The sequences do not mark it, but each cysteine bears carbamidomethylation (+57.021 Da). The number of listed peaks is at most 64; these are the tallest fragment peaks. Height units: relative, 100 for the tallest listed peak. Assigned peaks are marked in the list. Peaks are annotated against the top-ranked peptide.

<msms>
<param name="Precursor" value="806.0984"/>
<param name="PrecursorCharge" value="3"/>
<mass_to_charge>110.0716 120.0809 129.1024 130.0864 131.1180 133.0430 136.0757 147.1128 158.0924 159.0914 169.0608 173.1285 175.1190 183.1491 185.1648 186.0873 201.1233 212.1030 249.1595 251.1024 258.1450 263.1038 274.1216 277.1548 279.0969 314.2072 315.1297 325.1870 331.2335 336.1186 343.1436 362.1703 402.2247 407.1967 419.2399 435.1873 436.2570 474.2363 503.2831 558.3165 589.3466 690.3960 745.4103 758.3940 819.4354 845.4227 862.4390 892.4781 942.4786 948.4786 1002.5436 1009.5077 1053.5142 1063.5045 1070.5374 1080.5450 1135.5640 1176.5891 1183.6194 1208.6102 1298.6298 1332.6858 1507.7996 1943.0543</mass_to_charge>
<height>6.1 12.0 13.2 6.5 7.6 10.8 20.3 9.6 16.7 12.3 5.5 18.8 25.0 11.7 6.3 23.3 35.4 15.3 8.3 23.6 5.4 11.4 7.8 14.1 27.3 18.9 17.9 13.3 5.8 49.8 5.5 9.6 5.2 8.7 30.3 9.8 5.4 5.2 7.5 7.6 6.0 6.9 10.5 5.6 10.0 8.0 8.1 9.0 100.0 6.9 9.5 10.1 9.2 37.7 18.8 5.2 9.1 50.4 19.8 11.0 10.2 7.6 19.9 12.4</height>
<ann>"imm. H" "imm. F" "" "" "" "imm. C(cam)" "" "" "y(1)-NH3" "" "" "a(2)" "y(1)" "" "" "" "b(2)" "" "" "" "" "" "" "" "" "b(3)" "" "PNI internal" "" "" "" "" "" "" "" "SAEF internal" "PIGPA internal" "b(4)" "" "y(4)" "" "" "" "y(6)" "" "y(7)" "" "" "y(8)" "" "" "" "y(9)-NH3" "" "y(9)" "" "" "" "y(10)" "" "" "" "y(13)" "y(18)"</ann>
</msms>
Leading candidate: SLLCPIGPAPNILQPSAEFVHR (firm, 99%)
Modified residues: only the fixed ones; Chemical formula: C109H174N30O30S; Theoretical neutral mass: 2415.2733 Da; Matched intensity: 40%; Bonds covered: 11 of 21; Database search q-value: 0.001; Peptide ends: one end was not made by the enzyme

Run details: Species listed for the study: Spodoptera frugiperda and Trichoplusia ni. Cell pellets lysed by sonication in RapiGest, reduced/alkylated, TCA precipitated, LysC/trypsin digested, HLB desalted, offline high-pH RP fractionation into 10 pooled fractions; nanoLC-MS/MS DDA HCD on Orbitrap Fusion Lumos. Protease: trypsin. Fragment peaks have been charge-reduced to 1+ wherever their charge could be determined.